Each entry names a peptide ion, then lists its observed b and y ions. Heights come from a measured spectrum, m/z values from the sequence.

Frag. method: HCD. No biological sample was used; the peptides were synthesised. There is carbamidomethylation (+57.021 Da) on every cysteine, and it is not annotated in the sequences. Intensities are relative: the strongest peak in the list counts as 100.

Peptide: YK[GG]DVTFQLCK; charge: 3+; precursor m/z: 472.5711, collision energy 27
136.074: 17 = immonium Y, 147.113: 16 = y1, 210.617: 2 = y3^2, 261.121: 3 = b3^2, 274.647: 5 = y4^2, 307.143: 59 = y2, 310.656: 2 = b4^2, 348.181: 29 = y5^2, 361.179: 14 = b5^2, 398.705: 6 = y6^2
406.208: 11 = b2, 420.228: 100 = y3, 434.714: 2 = b6^2, 498.743: 2 = b7^2, 521.235: 23 = b3, 548.286: 97 = y4, 620.304: 50 = b4, 626.821: 3 = y9^2, 695.354: 85 = y5, 721.352: 65 = b5
796.402: 19 = y6, 868.420: 12 = b6, 895.471: 1 = y7, 996.479: 4 = b7, 1010.498: 1 = y8

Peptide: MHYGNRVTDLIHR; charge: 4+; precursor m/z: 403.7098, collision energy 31
156.593: 15 = y2^2, 175.119: 50 = y1, 213.135: 9 = y3^2, 252.145: 4 = y6^3, 269.107: 62 = b2, 269.677: 5 = y4^2, 312.178: 100 = y2, 380.171: 3 = b6^2, 425.262: 39 = y3, 429.706: 3 = b7^2
432.170: 8 = b3, 448.577: 3 = y11^3, 480.229: 2 = b8^2, 494.264: 17 = y12^3, 537.743: 34 = b9^2, 538.346: 18 = y4, 562.320: 6 = y9^2, 590.831: 55 = y10^2, 594.285: 4 = b10^2, 653.373: 8 = y5
672.363: 26 = y11^2, 754.421: 6 = y6, 853.489: 3 = y7, 1074.479: 6 = b9

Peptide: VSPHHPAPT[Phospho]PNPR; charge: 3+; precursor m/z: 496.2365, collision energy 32
175.119: 14 = y1, 187.108: 27 = b2, 272.172: 22 = y2, 381.171: 68 = y6^2, 465.216: 8 = y8^2, 483.267: 100 = y4, 533.745: 12 = y9^2, 558.278: 22 = b5, 650.801: 23 = y11^2, 726.368: 18 = b7
761.334: 17 = y6, 929.424: 40 = y8

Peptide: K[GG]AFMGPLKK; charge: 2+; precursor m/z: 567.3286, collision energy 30
147.113: 34 = y1, 275.208: 20 = y2, 314.182: 23 = b2, 388.292: 2 = y3, 446.260: 1 = y8^2, 461.251: 21 = b3, 485.345: 11 = y4, 542.366: 38 = y5, 592.291: 16 = b4, 649.313: 14 = b5
673.407: 31 = y6, 746.365: 4 = b6, 820.475: 100 = y7, 859.449: 24 = b7, 891.512: 42 = y8, 987.544: 11 = b8

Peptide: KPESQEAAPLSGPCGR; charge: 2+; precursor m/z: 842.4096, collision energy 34
175.119: 10 = y1, 226.155: 16 = b2, 232.140: 3 = y2, 355.198: 10 = b3, 489.224: 8 = y4, 546.245: 14 = y5, 570.288: 7 = b5, 633.277: 16 = y6, 699.331: 3 = b6, 746.361: 3 = y7
770.368: 8 = b7, 778.362: 4 = y15^2, 841.405: 9 = b8, 843.414: 100 = y8, 914.451: 38 = y9, 985.488: 44 = y10, 1114.531: 30 = y11, 1138.574: 2 = b11, 1242.590: 14 = y12, 1329.622: 36 = y13
1458.664: 22 = y14, 1555.717: 26 = y15

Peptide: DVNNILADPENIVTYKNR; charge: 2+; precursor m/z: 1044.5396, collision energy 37
175.119: 8 = y1, 215.103: 16 = b2, 289.162: 6 = y2, 329.146: 17 = b3, 417.257: 6 = y3, 443.188: 32 = b4, 556.273: 19 = b5, 580.320: 6 = y4, 617.333: 4 = y10^2, 669.357: 2 = b6
681.368: 11 = y5, 780.436: 10 = y6, 893.520: 5 = y7, 1007.563: 10 = y8, 1136.606: 3 = y9, 1233.659: 100 = y10, 1348.686: 9 = y11, 1419.723: 11 = y12, 1532.807: 14 = y13

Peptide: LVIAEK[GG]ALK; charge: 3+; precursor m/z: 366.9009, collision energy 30
147.113: 28 = y1, 213.160: 45 = b2, 260.197: 12 = y2, 326.244: 3 = b3, 331.234: 19 = y3, 387.229: 4 = y6^2, 573.372: 20 = y4, 702.414: 33 = y5, 773.452: 100 = y6, 886.536: 5 = y7

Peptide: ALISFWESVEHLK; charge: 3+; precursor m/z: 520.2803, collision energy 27
147.113: 5 = y1, 185.128: 43 = b2, 260.197: 5 = y2, 298.213: 4 = b3, 356.703: 3 = y6^2, 385.245: 1 = b4, 397.256: 7 = y3, 514.264: 21 = y8^2, 526.298: 10 = y4, 587.798: 34 = y9^2
625.367: 7 = y5, 631.314: 70 = y10^2, 687.856: 100 = y11^2, 712.399: 33 = y6, 744.398: 6 = y12^2, 841.441: 32 = y7, 1027.521: 25 = y8, 1174.589: 6 = y9, 1261.621: 5 = y10